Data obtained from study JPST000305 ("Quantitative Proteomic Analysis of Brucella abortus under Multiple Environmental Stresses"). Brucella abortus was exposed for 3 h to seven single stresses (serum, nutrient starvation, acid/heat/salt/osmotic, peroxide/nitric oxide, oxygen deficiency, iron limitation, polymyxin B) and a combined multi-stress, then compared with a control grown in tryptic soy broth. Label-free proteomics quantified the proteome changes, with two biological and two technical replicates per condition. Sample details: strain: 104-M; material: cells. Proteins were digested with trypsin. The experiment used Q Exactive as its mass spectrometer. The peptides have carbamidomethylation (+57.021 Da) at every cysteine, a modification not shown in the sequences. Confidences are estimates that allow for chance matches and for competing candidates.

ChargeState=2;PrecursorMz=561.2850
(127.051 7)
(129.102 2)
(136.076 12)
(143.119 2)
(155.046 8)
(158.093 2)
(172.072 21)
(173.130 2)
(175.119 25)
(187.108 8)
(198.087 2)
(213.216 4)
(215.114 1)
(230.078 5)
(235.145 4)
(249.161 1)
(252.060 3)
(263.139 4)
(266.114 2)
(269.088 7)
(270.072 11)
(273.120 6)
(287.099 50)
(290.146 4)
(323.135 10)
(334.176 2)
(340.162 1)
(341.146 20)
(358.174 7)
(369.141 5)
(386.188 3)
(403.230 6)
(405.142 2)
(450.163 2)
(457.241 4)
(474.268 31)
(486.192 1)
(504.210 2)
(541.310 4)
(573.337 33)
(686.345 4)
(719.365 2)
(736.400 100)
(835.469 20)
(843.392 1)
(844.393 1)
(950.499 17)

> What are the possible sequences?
{"GNDVYVALDR": "confident"}

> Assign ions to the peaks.
175.119 is y1 | 290.146 is y2 | 403.230 is y3 | 474.268 is y4 | 573.337 is y5 | 736.400 is y6 | 835.469 is y7 | 950.499 is y8 | 172.072 is b2 | 287.099 is b3 | 158.093 is y1-NH3 | 273.120 is y2-NH3 | 457.241 is y4-NH3 | 155.046 is b2-NH3 | 269.088 is b3-H2O | 270.072 is b3-NH3 | 369.141 is b4-NH3 | 230.078 is ND internal | 235.145 is VY-CO internal | 263.139 is VY internal | 334.176 is YVA internal | 136.076 is imm(Y)

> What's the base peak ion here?
m/z 736.400 is assigned as y6, that is, the last 6 residues (YVALDR), charge 1+.

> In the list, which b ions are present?
b2 and b3.

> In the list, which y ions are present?
y1, y2, y3, y4, y5, y6, y7 and y8.

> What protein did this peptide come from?
RNA methyltransferase, TrmH family (BruAb1_0146, Q57FM6), residues 141 to 150.